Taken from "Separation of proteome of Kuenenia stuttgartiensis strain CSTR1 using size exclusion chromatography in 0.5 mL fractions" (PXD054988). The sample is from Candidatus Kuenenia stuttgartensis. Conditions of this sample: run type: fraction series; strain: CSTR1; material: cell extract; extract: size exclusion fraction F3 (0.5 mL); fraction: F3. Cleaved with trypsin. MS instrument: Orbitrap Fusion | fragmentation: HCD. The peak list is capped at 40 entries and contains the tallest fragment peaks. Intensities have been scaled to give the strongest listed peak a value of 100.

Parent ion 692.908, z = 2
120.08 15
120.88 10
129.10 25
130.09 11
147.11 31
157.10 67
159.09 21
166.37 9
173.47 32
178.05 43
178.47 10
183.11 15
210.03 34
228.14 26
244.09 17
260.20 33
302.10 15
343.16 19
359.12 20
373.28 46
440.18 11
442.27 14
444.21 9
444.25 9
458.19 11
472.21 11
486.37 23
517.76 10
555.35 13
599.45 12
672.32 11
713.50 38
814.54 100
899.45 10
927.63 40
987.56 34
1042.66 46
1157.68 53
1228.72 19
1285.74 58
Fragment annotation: y7 at 814.54; b2 at 157.10; y12 at 1285.74; y10 at 1157.68; y3 at 373.28; y9 at 1042.66; y8 at 927.63; y6 at 713.50; y2 at 260.20; y1 at 147.11; b3 at 228.14; a2 at 129.10; y4 at 486.37; int GADD at 359.12; y11 at 1228.72; b4 at 343.16; int GAD at 244.09; int ADD at 302.10; int LTNL at 442.27; y5 at 599.45; y1-NH3 at 130.09; b5-H2O at 440.18; b7 at 672.32; b5 at 458.19; b9 at 899.45; int DLTN at 444.21
Proposed peptide: VGADDLTNLILLK (prob. 99%)
PTMs: none; Matched intensity: 74%; Taxon: Kuenenia stuttgartiensis; Measured neutral mass: 1383.801 Da; Order taken from the database: none